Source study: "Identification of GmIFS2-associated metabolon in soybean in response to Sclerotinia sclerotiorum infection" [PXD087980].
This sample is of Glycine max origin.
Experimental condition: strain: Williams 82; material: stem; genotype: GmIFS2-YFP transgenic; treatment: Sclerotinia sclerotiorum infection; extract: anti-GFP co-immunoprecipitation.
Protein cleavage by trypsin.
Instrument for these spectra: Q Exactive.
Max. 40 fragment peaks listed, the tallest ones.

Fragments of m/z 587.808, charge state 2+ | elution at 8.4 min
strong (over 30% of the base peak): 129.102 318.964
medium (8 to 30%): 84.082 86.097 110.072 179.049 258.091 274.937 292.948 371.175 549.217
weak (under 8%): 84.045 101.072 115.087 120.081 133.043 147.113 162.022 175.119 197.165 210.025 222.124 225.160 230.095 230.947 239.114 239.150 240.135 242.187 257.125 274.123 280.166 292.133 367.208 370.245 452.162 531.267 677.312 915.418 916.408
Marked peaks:
179.05,y1 +C[Carbamidomethyl]
292.13,y2 +L
452.16,y3 +C[Carbamidomethyl]
549.22,y4 +P
677.31,y5 +K
531.27,y8++ +KQQ
242.19,b2 +LK
370.25,b3 +Q
274.12,y2-H2O
916.41,y7-NH3
225.16,b2-NH3
84.05,immonium Q-NH3
84.08,immonium K-NH3
86.10,immonium L/I
101.07,immonium Q
133.04,immonium C(cam)
Rank 1: LKQQKPC[Carbamidomethyl]LC[Carbamidomethyl] [very strong]
Mods: carbamidomethylation on C7 and carbamidomethylation on C9
Chemical formula: C49H87N15O14S2
Bond coverage: 8 of 8